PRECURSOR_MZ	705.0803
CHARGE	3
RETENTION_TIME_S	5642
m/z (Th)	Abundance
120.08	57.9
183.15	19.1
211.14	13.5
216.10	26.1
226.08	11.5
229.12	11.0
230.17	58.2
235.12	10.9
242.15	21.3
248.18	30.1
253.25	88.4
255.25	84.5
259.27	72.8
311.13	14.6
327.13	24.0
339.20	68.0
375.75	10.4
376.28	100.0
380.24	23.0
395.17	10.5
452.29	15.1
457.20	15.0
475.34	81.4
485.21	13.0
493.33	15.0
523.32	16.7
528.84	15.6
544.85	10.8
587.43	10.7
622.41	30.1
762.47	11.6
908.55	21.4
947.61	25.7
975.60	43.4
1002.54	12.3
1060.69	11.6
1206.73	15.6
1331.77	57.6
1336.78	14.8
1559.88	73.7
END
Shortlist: {"[Acetyl]-ATNQPIQIAILGAGTFVK[TMT6plex]": 0.90}
Elemental formula: C94[13C]4H162N23[15N]O27
Matched intensity: 40%
Bonds covered: 5 of 17
Protein: Uncharacterized protein (KIW84_057936, A0A9D4X5V0)
Residues: 2-19
Species: Pisum sativum
Precursor neutral mass: 2112.219 Da
Order not fixed by the main ion series: A1-Q4, P5-L11, G12-T15
Fragment ions: 120.08 [immonium F] | 230.17 [whole tag] | 242.15 [internal-LGA] | 311.13 [b3-H2O+] | 339.20 [internal-QPI] | 376.28 [y1+] | 452.29 [internal-PIQI] | 457.20 [b4+] | 475.34 [y2+] | 523.32 [internal-PIQIA] | 622.41 [y3+] | 762.47 [y5-H2O+] | 908.55 [y7+]

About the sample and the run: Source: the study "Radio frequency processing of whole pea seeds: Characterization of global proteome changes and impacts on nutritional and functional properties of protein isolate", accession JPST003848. Origin (species): Lathyrus oleraceus subsp. oleraceus. Digestion was done with trypsin. Note that the instrument was Q Exactive.